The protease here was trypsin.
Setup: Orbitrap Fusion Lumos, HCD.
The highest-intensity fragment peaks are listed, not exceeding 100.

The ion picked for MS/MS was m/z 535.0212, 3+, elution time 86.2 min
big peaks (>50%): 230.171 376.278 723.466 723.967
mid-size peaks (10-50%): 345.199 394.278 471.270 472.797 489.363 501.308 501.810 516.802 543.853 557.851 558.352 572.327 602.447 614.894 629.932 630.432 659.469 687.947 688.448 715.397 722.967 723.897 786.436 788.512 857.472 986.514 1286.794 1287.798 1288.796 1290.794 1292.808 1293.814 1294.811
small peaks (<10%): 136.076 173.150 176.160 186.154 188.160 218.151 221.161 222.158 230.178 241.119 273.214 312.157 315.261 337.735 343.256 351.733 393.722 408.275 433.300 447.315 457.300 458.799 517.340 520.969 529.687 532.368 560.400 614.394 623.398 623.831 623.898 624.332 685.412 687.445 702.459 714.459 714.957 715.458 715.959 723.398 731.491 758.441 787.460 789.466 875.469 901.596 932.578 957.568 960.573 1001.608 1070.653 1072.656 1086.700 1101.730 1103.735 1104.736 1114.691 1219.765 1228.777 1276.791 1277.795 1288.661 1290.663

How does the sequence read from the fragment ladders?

Precursor record: m/z 535.0212 | charge 3+ | neutral mass 1602.042 Da.

y series, read from the C-terminus, beginning at water plus a proton (19.018):
y1 376.278: +357.260 = K(+229.16)
y2 489.363: +113.085 = L/I
y3 602.447: +113.084 = L/I
y4 659.469: +57.022 = G
y5 788.512: +129.043 = E
y6 901.596: +113.084 = L/I
Last y ion to whole peptide (MH+): 701.45 = a gap that could be D + K(+229.16), after taking off the terminal +229.16

The b series goes from the N-terminus, and its starting value is a proton (1.007):
b1 345.199: +344.192 = D with the terminal +229.16
b2 702.459: +357.260 = K(+229.16)
b? 1001.608: +299.149 = a gap that could be L/I + W
b? 1114.691: +113.083 = L/I
MH+ - H2O - last b ion: 470.35 = a gap that could be K(+229.16) + L/I

Matched peptide: [+229.1629]-DK[+229.1629]IEGLLK[+229.1629]. Calculated mass: 1602.032 Da. Caveat: nothing in these steps tells L from I.

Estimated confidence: 99%
Assignments:
| m/z | ion |
|---|---|
| 230.17 | whole tag |
| 345.20 | b1 |
| 351.73 | b2++ |
| 376.28 | y1 |
| 408.28 | b3++ |
| 472.80 | b4++ |
| 489.36 | y2 |
| 501.31 | b5++ |
| 501.81 | b5++ M+1 |
| 557.85 | b6++ |
| 558.35 | b6++ M+1 |
| 602.45 | y3 |
| 614.39 | b7++ |
| 614.89 | b7++ M+1 |
| 629.93 | y7++ |
| 630.43 | y7++ M+1 |
| 659.47 | y4 |
| 702.46 | b2 |
| 788.51 | y5 |
| 901.60 | y6 |
| 1001.61 | b5 |
| 1086.70 | a6 |
| 1114.69 | b6 |